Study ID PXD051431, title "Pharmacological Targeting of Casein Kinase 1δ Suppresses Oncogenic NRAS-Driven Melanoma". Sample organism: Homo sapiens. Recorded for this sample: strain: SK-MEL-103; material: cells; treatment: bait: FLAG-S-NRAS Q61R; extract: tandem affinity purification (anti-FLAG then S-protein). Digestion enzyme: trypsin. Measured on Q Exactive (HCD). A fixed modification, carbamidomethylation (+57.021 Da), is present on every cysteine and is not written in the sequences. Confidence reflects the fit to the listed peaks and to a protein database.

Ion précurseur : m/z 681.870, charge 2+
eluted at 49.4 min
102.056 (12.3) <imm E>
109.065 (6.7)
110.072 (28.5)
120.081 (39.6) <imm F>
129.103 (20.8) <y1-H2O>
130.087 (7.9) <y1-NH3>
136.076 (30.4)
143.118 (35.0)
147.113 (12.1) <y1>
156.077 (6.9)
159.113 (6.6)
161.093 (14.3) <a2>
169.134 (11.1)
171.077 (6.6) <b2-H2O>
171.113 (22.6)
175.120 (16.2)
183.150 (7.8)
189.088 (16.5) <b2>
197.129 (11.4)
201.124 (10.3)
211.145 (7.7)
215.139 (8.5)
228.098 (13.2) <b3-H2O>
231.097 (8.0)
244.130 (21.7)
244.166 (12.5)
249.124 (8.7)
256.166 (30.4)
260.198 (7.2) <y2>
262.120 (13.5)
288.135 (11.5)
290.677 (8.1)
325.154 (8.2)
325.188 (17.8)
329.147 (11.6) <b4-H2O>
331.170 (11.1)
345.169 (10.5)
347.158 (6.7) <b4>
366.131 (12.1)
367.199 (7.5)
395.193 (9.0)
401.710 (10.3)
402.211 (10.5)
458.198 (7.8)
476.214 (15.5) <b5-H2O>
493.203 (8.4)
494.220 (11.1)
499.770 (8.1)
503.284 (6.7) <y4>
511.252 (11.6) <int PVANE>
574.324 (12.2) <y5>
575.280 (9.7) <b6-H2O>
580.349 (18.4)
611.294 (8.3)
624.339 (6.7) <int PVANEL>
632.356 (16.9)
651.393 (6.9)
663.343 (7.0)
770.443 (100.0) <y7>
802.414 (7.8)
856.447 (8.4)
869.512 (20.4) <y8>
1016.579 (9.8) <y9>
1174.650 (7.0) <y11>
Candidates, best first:
- TSGTFVPVANELK | firm, 99%
Calculated monoisotopic mass: 1361.7191 Da; From protein: Unconventional myosin-Id (MYO1D, O94832); Protein positions: 837-849; Organism: Homo sapiens; Specificity: one end was not made by the enzyme; Residues the ladder does not order: T1-S2, G3-T4, P7-V8, N10-E11